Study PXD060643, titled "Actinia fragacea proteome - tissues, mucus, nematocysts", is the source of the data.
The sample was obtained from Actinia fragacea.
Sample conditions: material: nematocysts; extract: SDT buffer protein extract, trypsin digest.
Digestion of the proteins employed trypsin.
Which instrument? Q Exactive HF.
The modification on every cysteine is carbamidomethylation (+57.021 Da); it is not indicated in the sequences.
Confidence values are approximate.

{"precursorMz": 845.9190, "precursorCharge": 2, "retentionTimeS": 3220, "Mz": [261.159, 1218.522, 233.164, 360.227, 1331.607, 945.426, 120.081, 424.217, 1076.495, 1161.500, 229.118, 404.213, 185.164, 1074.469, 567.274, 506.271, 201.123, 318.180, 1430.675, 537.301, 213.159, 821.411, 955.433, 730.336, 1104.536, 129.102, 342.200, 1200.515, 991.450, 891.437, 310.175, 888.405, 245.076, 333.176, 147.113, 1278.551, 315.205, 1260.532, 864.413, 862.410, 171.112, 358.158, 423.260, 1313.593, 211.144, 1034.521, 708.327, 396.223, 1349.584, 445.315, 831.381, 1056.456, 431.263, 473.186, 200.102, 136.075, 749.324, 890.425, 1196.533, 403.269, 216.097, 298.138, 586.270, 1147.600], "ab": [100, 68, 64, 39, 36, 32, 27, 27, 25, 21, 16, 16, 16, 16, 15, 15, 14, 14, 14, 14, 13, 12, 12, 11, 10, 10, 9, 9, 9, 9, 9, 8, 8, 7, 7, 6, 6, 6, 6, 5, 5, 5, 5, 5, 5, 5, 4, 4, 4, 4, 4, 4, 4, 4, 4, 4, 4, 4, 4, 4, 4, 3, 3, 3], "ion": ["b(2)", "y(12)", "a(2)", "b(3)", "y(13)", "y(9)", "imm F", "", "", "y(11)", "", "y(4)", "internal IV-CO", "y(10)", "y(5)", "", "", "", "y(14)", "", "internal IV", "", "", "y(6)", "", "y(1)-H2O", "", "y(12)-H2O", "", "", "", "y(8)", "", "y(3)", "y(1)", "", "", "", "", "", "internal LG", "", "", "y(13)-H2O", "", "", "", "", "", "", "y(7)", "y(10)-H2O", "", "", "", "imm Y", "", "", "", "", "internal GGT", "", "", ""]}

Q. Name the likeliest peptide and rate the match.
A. FIVLGSEGGTYYAGEK, near certain

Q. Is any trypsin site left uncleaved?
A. Missed sites: 0.

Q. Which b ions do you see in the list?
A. b2 and b3.

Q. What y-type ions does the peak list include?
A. y1, y3, y4, y5, y6, y7, y8, y9, y10, y11, y12, y13 and y14.

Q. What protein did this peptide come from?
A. RNA-binding protein RO60 (LOC116296927, A0A6P8HZQ9, Actinia tenebrosa), residues 53 to 68.